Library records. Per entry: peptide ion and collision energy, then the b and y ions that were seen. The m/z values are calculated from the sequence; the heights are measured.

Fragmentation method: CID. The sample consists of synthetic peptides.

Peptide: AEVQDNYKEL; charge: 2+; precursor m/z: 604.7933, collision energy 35
• 201.087 → 20 (b2)
• 261.145 → 14 (y2)
• 300.155 → 15 (b3)
• 333.676 → 1 (y5^2)
• 389.239 → 37 (y3)
• 391.190 → 1 (y6^2)
• 428.214 → 13 (b4)
• 455.219 → 8 (y7^2)
• 474.725 → 13 (b8^2)
• 504.753 → 76 (y8^2)
• 539.246 → 100 (b9^2)
• 543.241 → 16 (b5)
• 552.303 → 16 (y4)
• 569.275 → 11 (y9^2)
• 657.284 → 6 (b6)
• 666.346 → 19 (y5)
• 781.373 → 42 (y6)
• 820.347 → 37 (b7)
• 909.431 → 32 (y7)
• 948.442 → 43 (b8)
• 1008.500 → 36 (y8)
• 1077.485 → 44 (b9)
• 1137.542 → 1 (y9)

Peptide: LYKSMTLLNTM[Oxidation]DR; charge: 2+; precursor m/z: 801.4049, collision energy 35
• 277.155 → 7 (b2)
• 290.146 → 8 (y2)
• 383.182 → 5 (y6^2)
• 405.250 → 13 (b3)
• 419.231 → 4 (b7^2)
• 437.181 → 8 (y3)
• 490.247 → 2 (y8^2)
• 492.282 → 16 (b4)
• 532.794 → 4 (b9^2)
• 538.229 → 26 (y4)
• 583.318 → 2 (b10^2)
• 599.284 → 12 (y10^2)
• 623.322 → 29 (b5)
• 652.272 → 78 (y5)
• 663.331 → 66 (y11^2)
• 714.349 → 6 (b12^2)
• 724.370 → 26 (b6)
• 744.863 → 29 (y12^2)
• 765.356 → 100 (y6)
• 837.454 → 48 (b7)
• 878.440 → 40 (y7)
• 950.538 → 39 (b8)
• 979.488 → 70 (y8)
• 1064.581 → 15 (b9)
• 1110.528 → 54 (y9)
• 1165.629 → 6 (b10)
• 1197.560 → 94 (y10)
• 1312.664 → 5 (b11)
• 1325.655 → 11 (y11)
• 1427.691 → 21 (b12)

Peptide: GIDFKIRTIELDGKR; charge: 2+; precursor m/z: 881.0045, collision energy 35
• 286.140 → 1 (b3)
• 303.214 → 1 (y2)
• 360.235 → 40 (y3)
• 433.208 → 1 (b4)
• 466.264 → 1 (y8^2)
• 466.272 → 1 (b8^2)
• 475.262 → 1 (y4)
• 544.315 → 1 (y9^2)
• 561.303 → 2 (b5)
• 587.335 → 1 (b10^2)
• 588.346 → 11 (y5)
• 600.857 → 1 (y10^2)
• 674.387 → 3 (b6)
• 701.390 → 16 (b12^2)
• 717.389 → 3 (y6)
• 729.901 → 14 (b13^2)
• 738.438 → 100 (y12^2)
• 793.949 → 3 (b14^2)
• 795.952 → 1 (y13^2)
• 830.473 → 4 (y7)
• 830.488 → 4 (b7)
• 931.521 → 7 (y8)
• 931.536 → 7 (b8)
• 1044.620 → 2 (b9)
• 1087.622 → 1 (y9)
• 1173.663 → 16 (b10)
• 1200.706 → 1 (y10)
• 1286.747 → 2 (b11)
• 1328.801 → 1 (y11)
• 1401.774 → 56 (b12)
• 1458.795 → 1 (b13)
• 1475.869 → 1 (y12)
• 1586.890 → 13 (b14)

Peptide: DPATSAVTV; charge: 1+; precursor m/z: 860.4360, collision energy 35
• 284.124 → 1 (b3)
• 385.172 → 2 (b4)
• 389.239 → 1 (y4)
• 472.204 → 1 (b5)
• 476.271 → 1 (y5)
• 543.241 → 17 (b6)
• 577.319 → 2 (y6)
• 642.309 → 100 (b7)
• 648.356 → 1 (y7)
• 743.357 → 44 (b8)
• 745.409 → 1 (y8)

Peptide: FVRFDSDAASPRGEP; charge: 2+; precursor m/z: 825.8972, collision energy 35
• 302.135 → 1 (y3)
• 403.245 → 3 (b3)
• 434.203 → 1 (b7^2)
• 458.236 → 2 (y4)
• 469.722 → 1 (b8^2)
• 505.241 → 1 (b9^2)
• 550.314 → 6 (b4)
• 551.244 → 1 (y11^2)
• 555.289 → 6 (y5)
• 642.321 → 5 (y6)
• 665.341 → 61 (b5)
• 675.333 → 18 (b12^2)
• 713.358 → 10 (y7)
• 752.363 → 7 (y14^2)
• 752.373 → 7 (b6)
• 768.365 → 100 (b14^2)
• 784.395 → 98 (y8)
• 867.400 → 78 (b7)
• 899.422 → 4 (y9)
• 938.437 → 3 (b8)
• 986.454 → 49 (y10)
• 1009.474 → 6 (b9)
• 1096.506 → 11 (b10)
• 1101.481 → 2 (y11)
• 1193.559 → 1 (b11)
• 1248.549 → 6 (y12)

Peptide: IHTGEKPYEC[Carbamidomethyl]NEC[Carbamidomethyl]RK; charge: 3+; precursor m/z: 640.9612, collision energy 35
• 205.113 → 1 (b4^2)
• 232.126 → 1 (y3^2)
• 251.150 → 19 (b2)
• 296.647 → 1 (y4^2)
• 303.214 → 1 (y2)
• 352.198 → 3 (b3)
• 382.208 → 1 (b7^2)
• 409.219 → 1 (b4)
• 433.684 → 3 (y6^2)
• 463.245 → 4 (y3)
• 498.205 → 1 (y7^2)
• 528.261 → 1 (b9^2)
• 538.262 → 1 (b5)
• 579.737 → 1 (y8^2)
• 592.287 → 18 (y4)
• 608.277 → 1 (b10^2)
• 665.298 → 1 (b11^2)
• 666.357 → 1 (b6)
• 692.311 → 9 (y10^2)
• 706.330 → 2 (y5)
• 729.820 → 1 (b12^2)
• 756.832 → 1 (y11^2)
• 763.410 → 2 (b7)
• 785.343 → 32 (y12^2)
• 835.867 → 100 (y13^2)
• 866.361 → 4 (y6)
• 926.473 → 1 (b8)
• 995.403 → 1 (y7)
• 1055.516 → 1 (b9)
• 1158.467 → 1 (y8)
• 1215.546 → 1 (b10)
• 1255.519 → 3 (y9)
• 1383.614 → 1 (y10)
• 1569.678 → 1 (y12)

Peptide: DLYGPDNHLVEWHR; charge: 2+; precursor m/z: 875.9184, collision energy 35
• 312.178 → 12 (y2)
• 392.182 → 4 (b3)
• 449.203 → 7 (b4)
• 456.696 → 1 (b8^2)
• 488.759 → 2 (y7^2)
• 498.257 → 72 (y3)
• 513.238 → 1 (b9^2)
• 546.256 → 25 (b5)
• 603.294 → 4 (y9^2)
• 627.293 → 93 (b11^2)
• 627.300 → 93 (y4)
• 651.821 → 35 (y10^2)
• 661.283 → 7 (b6)
• 680.331 → 100 (y11^2)
• 726.368 → 77 (y5)
• 761.863 → 75 (y12^2)
• 775.326 → 4 (b7)
• 788.863 → 2 (b13^2)
• 818.405 → 84 (y13^2)
• 839.452 → 58 (y6)
• 912.385 → 24 (b8)
• 976.511 → 42 (y7)
• 1025.469 → 43 (b9)
• 1090.554 → 74 (y8)
• 1124.537 → 57 (b10)
• 1205.581 → 5 (y9)
• 1253.580 → 48 (b11)
• 1302.634 → 26 (y10)
• 1359.655 → 29 (y11)
• 1439.659 → 20 (b12)
• 1522.719 → 3 (y12)
• 1576.718 → 22 (b13)
• 1635.803 → 1 (y13)

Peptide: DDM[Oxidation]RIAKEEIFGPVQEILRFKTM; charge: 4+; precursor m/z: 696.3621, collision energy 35
• 190.104 → 1 (y3^2)
• 228.128 → 1 (y5^3)
• 231.061 → 2 (b2)
• 251.106 → 6 (y2)
• 265.823 → 2 (y6^3)
• 282.809 → 1 (b7^3)
• 303.518 → 1 (y7^3)
• 324.145 → 1 (b5^2)
• 346.532 → 2 (y8^3)
• 378.097 → 2 (b3)
• 379.201 → 3 (y3)
• 389.218 → 2 (y9^3)
• 398.231 → 3 (y6^2)
• 422.241 → 2 (y10^3)
• 423.711 → 4 (b7^2)
• 454.592 → 7 (y11^3)
• 454.773 → 7 (y7^2)
• 455.555 → 4 (b11^3)
• 473.599 → 2 (y12^3)
• 474.562 → 3 (b12^3)
• 488.232 → 12 (b8^2)
• 506.913 → 3 (b13^3)
• 519.294 → 5 (y8^2)
• 522.622 → 5 (y13^3)
• 526.269 → 6 (y4)
• 534.198 → 9 (b4)
• 552.753 → 12 (b9^2)
• 560.316 → 2 (y14^3)
• 582.622 → 7 (b15^3)
• 583.324 → 19 (y9^2)
• 603.331 → 9 (y15^3)
• 609.295 → 23 (b10^2)
• 625.637 → 11 (b16^3)
• 646.345 → 13 (y16^3)
• 647.282 → 37 (b5)
• 681.384 → 45 (y11^2)
• 682.370 → 28 (y5)
• 682.829 → 28 (b11^2)
• 701.026 → 5 (b18^3)
• 709.895 → 46 (y12^2)
• 711.340 → 24 (b12^2)
• 718.319 → 40 (b6)
• 750.417 → 2 (y19^3)
• 783.429 → 100 (y13^2)
• 795.455 → 22 (y6)
• 802.083 → 14 (b20^3)
• 802.451 → 14 (y20^3)
• 809.401 → 22 (b14^2)
• 839.971 → 32 (y14^2)
• 844.781 → 79 (b21^3)
• 846.414 → 19 (b7)
• 851.462 → 6 (y21^3)
• 873.430 → 12 (b15^2)
• 878.463 → 16 (b22^3)
• 889.805 → 4 (y22^3)
• 904.492 → 29 (y15^2)
• 908.539 → 10 (y7)
• 937.951 → 20 (b16^2)
• 969.014 → 43 (y16^2)
• 975.456 → 9 (b8)
• 994.493 → 5 (b17^2)
• 1037.581 → 10 (y8)
• 1051.035 → 3 (b18^2)
• 1068.580 → 1 (y18^2)
• 1104.499 → 2 (b9)
• 1165.640 → 4 (y9)
• 1202.620 → 2 (b20^2)
• 1217.583 → 1 (b10)
• 1264.708 → 1 (y10)
• 1266.668 → 1 (b21^2)
• 1276.690 → 1 (y21^2)
• 1361.761 → 1 (y11)
• 1364.651 → 1 (b11)
• 1418.782 → 1 (y12)
• 1421.673 → 1 (b12)
• 1518.726 → 1 (b13)
• 1565.851 → 1 (y13)
• 1678.935 → 1 (y14)
• 1745.853 → 1 (b15)

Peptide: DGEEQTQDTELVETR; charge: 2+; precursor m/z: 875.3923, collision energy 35
• 276.167 → 20 (y2)
• 302.098 → 2 (b3)
• 405.209 → 95 (y3)
• 431.141 → 9 (b4)
• 504.278 → 39 (y4)
• 545.772 → 1 (y9^2)
• 559.199 → 14 (b5)
• 596.296 → 1 (y10^2)
• 617.362 → 46 (y5)
• 660.247 → 20 (b6)
• 660.326 → 20 (y11^2)
• 724.847 → 8 (y12^2)
• 746.404 → 23 (y6)
• 788.306 → 18 (b7)
• 789.368 → 7 (y13^2)
• 817.879 → 11 (y14^2)
• 847.452 → 30 (y7)
• 903.333 → 12 (b8)
• 962.479 → 62 (y8)
• 1004.380 → 12 (b9)
• 1090.537 → 52 (y9)
• 1133.423 → 26 (b10)
• 1191.585 → 74 (y10)
• 1246.507 → 36 (b11)
• 1319.644 → 23 (y11)
• 1345.575 → 100 (b12)
• 1448.686 → 3 (y12)
• 1474.618 → 25 (b13)
• 1575.666 → 6 (b14)